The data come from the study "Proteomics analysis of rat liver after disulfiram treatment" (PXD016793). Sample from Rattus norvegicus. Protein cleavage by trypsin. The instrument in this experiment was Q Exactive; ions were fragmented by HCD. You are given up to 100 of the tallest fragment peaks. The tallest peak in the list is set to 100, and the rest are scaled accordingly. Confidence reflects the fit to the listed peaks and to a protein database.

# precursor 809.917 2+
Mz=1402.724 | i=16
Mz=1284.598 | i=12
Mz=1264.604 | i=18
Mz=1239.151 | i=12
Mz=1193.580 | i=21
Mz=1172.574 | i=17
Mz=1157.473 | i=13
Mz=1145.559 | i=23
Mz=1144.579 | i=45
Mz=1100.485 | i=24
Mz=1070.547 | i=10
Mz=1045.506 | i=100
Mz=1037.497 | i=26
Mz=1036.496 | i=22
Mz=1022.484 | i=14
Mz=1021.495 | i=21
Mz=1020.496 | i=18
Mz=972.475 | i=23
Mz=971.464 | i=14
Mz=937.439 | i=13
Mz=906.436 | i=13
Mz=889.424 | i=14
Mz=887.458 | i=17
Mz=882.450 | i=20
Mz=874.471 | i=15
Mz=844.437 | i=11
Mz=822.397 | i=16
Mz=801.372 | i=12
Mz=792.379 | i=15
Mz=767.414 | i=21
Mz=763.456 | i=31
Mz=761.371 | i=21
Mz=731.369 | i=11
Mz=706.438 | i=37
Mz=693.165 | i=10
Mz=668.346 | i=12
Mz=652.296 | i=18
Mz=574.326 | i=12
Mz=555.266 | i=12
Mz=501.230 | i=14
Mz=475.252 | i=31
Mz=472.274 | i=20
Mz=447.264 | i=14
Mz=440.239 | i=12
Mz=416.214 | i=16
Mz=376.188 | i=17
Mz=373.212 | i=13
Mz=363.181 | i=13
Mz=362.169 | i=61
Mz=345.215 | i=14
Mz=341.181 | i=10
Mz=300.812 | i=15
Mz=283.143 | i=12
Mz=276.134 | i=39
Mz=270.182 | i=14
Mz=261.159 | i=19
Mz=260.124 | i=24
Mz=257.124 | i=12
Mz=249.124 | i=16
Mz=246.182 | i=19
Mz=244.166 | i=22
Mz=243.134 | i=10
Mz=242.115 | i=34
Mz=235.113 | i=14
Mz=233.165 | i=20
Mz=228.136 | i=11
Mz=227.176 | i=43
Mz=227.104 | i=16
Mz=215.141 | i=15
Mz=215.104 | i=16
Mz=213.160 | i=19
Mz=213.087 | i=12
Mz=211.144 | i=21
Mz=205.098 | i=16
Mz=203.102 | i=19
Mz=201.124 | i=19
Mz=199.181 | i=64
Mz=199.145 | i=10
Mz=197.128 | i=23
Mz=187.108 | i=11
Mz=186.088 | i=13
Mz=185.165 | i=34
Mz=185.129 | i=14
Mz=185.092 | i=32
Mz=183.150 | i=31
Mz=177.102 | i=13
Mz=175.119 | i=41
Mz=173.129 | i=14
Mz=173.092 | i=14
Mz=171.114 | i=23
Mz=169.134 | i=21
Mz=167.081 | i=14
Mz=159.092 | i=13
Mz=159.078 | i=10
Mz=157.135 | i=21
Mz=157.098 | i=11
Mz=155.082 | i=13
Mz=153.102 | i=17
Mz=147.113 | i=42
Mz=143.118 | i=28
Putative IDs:
#1 VDFLVYDVLDQHR, probability 0.99
Elemental formula: C74H111N19O22 | Bond coverage: 10 of 12 | Precursor neutral mass: 1617.819 Da | Order not shown by the fragments: V1-D2, Q11-H12
Peaks accounted for:
175.119 → y1 +R
440.239 → y3 +QH
555.266 → y4 +D
668.346 → y5 +L
767.414 → y6 +V
882.450 → y7 +D
1045.506 → y8 +Y
1144.579 → y9 +V
215.104 → b2 +VD
362.169 → b3 +F
475.252 → b4 +L
574.326 → b5 +V
187.108 → a2
447.264 → a4